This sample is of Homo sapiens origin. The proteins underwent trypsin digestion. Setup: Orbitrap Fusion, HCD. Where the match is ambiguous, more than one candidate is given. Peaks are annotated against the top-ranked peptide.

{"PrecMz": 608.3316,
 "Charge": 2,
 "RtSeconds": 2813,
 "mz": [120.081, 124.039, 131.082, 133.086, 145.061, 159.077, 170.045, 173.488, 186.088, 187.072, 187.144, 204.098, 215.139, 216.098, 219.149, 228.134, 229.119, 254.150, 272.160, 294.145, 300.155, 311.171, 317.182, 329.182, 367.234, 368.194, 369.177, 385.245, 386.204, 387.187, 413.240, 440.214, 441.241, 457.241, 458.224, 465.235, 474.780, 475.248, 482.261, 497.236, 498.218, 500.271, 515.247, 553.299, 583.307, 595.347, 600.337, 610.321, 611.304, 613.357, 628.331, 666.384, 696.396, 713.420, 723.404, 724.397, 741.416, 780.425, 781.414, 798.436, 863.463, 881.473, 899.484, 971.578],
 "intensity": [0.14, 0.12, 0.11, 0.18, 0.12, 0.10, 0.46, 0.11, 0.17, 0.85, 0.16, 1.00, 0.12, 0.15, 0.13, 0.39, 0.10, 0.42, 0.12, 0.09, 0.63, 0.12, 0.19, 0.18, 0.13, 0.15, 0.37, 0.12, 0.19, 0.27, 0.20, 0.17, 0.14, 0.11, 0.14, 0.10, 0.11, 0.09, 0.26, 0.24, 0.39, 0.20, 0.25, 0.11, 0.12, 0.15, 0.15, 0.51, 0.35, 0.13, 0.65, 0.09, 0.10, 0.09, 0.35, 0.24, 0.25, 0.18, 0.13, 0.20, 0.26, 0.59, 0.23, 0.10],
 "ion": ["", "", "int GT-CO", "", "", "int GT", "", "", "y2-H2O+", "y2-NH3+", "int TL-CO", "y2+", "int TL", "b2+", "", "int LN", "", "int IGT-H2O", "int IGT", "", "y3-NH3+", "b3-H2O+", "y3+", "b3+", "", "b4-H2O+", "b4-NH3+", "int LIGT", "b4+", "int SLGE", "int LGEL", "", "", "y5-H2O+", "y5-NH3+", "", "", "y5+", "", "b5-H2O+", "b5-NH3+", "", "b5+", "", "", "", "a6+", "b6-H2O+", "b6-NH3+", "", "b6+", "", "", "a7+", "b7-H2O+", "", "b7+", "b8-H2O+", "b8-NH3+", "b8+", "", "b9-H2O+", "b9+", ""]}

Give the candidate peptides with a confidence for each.
QSLGELIGTLNA, probability 99%

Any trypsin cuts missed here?
Count: 0.

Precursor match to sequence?
theoretical_mz=608.3326; error=-1.7 ppm.